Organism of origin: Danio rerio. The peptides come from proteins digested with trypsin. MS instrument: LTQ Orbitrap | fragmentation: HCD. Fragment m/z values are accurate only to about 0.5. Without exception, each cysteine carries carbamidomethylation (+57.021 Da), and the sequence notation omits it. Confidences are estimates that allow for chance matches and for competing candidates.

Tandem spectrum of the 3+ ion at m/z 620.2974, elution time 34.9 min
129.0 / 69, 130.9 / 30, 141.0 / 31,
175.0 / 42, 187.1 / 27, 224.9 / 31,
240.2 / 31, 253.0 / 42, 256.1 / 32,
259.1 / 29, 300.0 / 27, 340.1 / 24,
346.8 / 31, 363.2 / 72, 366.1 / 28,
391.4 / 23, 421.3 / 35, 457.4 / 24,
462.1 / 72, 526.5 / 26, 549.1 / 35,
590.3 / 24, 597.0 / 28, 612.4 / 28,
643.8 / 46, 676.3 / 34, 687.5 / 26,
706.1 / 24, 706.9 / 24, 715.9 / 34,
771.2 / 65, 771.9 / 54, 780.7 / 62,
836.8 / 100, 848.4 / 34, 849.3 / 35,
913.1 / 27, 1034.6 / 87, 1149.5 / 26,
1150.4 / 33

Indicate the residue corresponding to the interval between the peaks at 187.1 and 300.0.
Spacing 112.9 -> leucine or isoleucine (L/I), residue mass 113.1.

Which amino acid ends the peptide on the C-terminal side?
The residue is arginine (R).

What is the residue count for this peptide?
Length: 17 residues.

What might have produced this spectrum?
ADLEGSHDSVEEKVSTR, secure, 99%

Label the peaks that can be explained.
y1+ 175.0
b2+ 187.1
y2-NH3+ 259.1
b3+ 300.0
y3+ 363.2
y4+ 462.1
y5+ 590.3
y16+++ 597.0
y11++ 643.8
y12++ 687.5
y13++ 715.9
y14++ 780.7
y15++ 836.8
y7+ 848.4
y9+ 1034.6
y10+ 1149.5

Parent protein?
SLIT-ROBO Rho GTPase-activating protein 2 (srgap2, B0S6J3), residues 809 to 825.